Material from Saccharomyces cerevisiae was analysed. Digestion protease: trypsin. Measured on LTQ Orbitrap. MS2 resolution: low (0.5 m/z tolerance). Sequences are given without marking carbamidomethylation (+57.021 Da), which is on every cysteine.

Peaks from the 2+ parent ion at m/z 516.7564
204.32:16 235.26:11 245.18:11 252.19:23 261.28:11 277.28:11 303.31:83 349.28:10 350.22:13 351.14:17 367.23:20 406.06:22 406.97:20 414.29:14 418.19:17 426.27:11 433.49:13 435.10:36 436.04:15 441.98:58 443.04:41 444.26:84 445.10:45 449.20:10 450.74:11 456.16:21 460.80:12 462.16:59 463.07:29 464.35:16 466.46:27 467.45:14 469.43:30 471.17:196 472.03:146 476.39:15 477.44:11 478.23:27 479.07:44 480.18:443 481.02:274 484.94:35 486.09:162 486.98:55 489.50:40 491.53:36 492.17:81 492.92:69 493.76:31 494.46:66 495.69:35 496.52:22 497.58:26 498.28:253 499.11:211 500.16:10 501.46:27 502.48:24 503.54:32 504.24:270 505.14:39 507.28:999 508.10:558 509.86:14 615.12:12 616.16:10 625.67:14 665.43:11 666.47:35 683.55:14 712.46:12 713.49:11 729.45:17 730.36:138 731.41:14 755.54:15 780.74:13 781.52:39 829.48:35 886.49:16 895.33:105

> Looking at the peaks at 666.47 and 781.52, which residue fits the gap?
The gap equals 115.05 and corresponds to aspartate (D), which has a residue mass of 115.03.

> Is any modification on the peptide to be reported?
Yes. Mods: a heavy SILAC label on K9.

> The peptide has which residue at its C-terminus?
K, that is, lysine.

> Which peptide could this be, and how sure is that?
HNDLEDVGK(+6)
Assignment confidence: high, 85%
Alternative assignments: none in contention

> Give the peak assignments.
507.28 (parent-H2O++); 480.18 (b4); 895.33 (y8); 462.16 (b4-H2O); 781.52 (y7); 666.47 (y6); 252.19 (b2)

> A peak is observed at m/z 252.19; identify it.
Peak at m/z 252.19, assigned b2: the first 2 residues (HN), charge 1+.